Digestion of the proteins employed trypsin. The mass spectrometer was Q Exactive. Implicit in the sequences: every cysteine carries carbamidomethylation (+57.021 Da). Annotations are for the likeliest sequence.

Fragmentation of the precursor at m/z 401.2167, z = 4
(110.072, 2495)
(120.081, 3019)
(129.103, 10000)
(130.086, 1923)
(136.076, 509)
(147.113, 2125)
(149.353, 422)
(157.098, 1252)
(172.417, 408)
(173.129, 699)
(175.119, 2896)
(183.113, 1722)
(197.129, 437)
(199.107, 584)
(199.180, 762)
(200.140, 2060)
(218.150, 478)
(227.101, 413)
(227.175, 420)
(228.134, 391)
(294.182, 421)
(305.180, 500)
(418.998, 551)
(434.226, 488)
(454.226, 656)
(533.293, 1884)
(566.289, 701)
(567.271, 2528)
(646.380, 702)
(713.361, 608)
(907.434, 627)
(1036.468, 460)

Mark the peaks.
110.072 = imm(H); 120.081 = imm(F); 129.103 = y1-H2O; 130.086 = y1-NH3; 147.113 = y1; 199.107 = int PE-CO; 200.140 = a2; 218.150 = y2; 227.101 = int PE; 228.134 = b2; 305.180 = y3; 454.226 = y8²⁺; 566.289 = y5; 567.271 = y10²⁺; 713.361 = y6; 907.434 = y8; 1036.468 = y9

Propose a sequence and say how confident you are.
#1 LNLKPEGHFNFSAK - confident, 99%

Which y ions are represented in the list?
y1, y2, y3, y5, y6, y8, y9 and y10.